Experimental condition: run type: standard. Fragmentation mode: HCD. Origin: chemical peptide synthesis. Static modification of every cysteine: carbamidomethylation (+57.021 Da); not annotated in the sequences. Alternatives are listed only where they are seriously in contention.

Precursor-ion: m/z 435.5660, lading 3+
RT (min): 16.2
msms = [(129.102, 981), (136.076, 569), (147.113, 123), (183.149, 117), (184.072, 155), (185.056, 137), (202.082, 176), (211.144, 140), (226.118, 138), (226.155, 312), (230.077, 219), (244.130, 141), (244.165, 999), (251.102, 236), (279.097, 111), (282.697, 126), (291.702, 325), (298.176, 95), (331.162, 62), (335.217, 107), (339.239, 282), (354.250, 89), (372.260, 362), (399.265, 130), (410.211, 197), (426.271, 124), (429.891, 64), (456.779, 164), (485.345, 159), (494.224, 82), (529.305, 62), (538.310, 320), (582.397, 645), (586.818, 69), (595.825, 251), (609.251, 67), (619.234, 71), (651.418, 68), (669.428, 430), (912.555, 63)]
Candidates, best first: {"NDYDKSPIKPK": "almost certain"}
Formula: C58H93N15O19
Precursor mass error: -0.8 ppm
Neutral mass: 1303.676 Da
Peak assignments:
m/z 244.17: y2
m/z 129.10: y1-H2O
m/z 582.40: y5
m/z 136.08: Y immonium
m/z 669.43: y6
m/z 372.26: y3
m/z 291.70: y5++
m/z 538.31: y9++
m/z 226.16: y2-H2O
m/z 339.24: internal PIK
m/z 595.83: y10++
m/z 251.10: internal DY-CO
m/z 230.08: b2
m/z 202.08: a2
m/z 456.78: y8++
m/z 485.35: y4
m/z 244.13: internal DK
m/z 211.14: internal PI
m/z 399.27: y7++
m/z 426.27: internal KSPI
m/z 147.11: y1
m/z 183.15: internal PI-CO
m/z 279.10: internal DY
m/z 335.22: y6++
m/z 298.18: internal SPI
m/z 354.25: y3-H2O
m/z 494.22: internal YDKS
m/z 619.23: b5-NH3
m/z 586.82: y10-H2O++
m/z 651.42: y6-H2O
m/z 429.89: parent-NH3+++
m/z 912.56: y8
m/z 331.16: internal DKS
m/z 529.31: y9-H2O++